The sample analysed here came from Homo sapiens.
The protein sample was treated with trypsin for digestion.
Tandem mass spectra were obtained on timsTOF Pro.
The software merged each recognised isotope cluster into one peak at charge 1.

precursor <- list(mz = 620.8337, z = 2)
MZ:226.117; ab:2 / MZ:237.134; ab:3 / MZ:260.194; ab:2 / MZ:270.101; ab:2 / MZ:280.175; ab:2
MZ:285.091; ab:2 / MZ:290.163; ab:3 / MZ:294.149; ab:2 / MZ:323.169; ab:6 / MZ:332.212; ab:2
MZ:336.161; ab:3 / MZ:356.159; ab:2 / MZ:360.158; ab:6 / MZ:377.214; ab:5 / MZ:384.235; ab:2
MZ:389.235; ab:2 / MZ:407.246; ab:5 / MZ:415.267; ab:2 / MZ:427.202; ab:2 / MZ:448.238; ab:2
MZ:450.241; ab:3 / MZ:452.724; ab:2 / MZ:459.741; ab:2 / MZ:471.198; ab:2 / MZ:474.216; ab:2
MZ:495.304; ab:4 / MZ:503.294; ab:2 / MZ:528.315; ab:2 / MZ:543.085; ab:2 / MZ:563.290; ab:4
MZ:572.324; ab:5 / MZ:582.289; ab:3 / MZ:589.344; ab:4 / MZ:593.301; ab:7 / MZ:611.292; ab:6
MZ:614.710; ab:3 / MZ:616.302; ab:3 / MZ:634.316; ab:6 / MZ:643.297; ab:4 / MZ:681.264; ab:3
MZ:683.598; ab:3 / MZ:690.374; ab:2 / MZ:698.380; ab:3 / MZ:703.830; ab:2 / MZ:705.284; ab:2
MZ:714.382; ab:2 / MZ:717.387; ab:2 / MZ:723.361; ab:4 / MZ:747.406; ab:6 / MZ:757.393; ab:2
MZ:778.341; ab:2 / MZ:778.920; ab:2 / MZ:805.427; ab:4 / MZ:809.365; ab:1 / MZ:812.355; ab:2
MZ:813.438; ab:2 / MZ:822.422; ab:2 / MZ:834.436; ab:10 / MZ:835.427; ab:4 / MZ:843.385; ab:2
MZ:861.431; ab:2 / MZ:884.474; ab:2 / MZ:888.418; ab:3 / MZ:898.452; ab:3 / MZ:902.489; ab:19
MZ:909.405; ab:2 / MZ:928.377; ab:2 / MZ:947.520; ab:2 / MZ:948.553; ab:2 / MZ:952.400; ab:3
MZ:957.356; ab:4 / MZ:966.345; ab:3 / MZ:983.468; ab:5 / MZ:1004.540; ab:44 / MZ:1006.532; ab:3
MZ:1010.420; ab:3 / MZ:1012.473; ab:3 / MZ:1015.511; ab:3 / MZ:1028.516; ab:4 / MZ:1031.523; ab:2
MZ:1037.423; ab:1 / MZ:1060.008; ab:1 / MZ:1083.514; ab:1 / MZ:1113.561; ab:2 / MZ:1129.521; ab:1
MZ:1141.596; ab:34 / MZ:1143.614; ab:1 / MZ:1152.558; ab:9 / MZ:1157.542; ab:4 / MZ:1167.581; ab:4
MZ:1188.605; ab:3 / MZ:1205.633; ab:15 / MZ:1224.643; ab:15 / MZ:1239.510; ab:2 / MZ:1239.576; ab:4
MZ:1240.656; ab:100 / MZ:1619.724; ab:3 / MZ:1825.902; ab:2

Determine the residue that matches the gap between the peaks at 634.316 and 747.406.
The gap equals 113.090 and corresponds to leucine or isoleucine (L/I), which has a residue mass of 113.084.

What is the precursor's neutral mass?
In daltons, 1239.653, from (m/z − 1.00728) × 2.

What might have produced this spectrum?
VHGISLQETTR
Est. probability: 0.99

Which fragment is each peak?
1004.540 (y9), 1141.596 (y10), 834.436 (y7), 634.316 (y5), 747.406 (y6), 377.214 (y3), 407.246 (b4), 589.344 (b6-18), 237.134 (b2), 616.302 (y5-18), 389.235 (b4-18), 947.520 (y8)

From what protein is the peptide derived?
Isoform KvB1.2 of Voltage-gated potassium channel subunit beta-1 (KCNAB1, Q14722-3), residues 63 to 73.

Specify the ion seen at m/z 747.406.
The ion y6 gives the peak at m/z 747.406; it corresponds to the last 6 residues (LQETTR), charge 1+.

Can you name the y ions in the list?
y3, y5, y6, y7, y8, y9 and y10.

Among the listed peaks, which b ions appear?
b2 and b4.